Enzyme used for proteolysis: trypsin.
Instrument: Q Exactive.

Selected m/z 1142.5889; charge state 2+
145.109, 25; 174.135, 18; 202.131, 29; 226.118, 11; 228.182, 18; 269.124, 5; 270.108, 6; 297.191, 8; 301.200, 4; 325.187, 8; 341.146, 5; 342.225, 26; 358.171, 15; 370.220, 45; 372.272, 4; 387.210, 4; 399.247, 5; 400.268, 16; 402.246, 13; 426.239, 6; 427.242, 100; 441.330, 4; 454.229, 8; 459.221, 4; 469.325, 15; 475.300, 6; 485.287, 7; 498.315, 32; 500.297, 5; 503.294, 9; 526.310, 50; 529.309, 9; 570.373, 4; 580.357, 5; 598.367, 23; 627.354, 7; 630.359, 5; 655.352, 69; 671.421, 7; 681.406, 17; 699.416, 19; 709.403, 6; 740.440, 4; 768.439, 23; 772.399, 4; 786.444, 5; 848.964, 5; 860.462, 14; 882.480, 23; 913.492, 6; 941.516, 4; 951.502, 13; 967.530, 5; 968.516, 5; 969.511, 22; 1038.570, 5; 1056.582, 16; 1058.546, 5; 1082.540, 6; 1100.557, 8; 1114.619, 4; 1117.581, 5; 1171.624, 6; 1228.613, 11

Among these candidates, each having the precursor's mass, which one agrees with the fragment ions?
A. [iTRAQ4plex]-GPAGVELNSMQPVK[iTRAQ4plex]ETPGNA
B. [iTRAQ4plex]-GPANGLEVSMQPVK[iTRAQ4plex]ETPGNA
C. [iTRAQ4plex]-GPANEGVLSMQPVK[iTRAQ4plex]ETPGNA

A, that is, [iTRAQ4plex]-GPAGVELNSMQPVK[iTRAQ4plex]ETPGNA. Tally of matched b and y ions: 16 for A, 12 for B and 12 for C.

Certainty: firm, 99%
Assignments: 145.109 is cleaved tag; 174.135 is a1; 202.131 is b1; 226.118 is int QP; 269.124 is int PGN; 325.187 is int QPV; 341.146 is y4-NH3; 342.225 is a3; 358.171 is y4; 370.220 is b3; 372.272 is int VK[iTRAQ4plex]; 399.247 is a4; 402.246 is int K[iTRAQ4plex]E; 427.242 is b4; 454.229 is int PAGVE; 459.221 is y5; 469.325 is int PVK[iTRAQ4plex]; 485.287 is int K[iTRAQ4plex]ET-H2O; 498.315 is a5; 503.294 is int K[iTRAQ4plex]ET; 526.310 is b5; 598.367 is int PVK[iTRAQ4plex]E; 627.354 is a6; 655.352 is b6; 699.416 is int PVK[iTRAQ4plex]ET; 740.440 is a7; 768.439 is b7; 848.964 is b14++; 860.462 is y7; 882.480 is b8; 913.492 is b15++; 941.516 is y8-H2O; 951.502 is b9-H2O; 969.511 is b9; 1038.570 is y9-H2O; 1056.582 is y9; 1082.540 is b10-H2O; 1100.557 is b10; 1228.613 is b11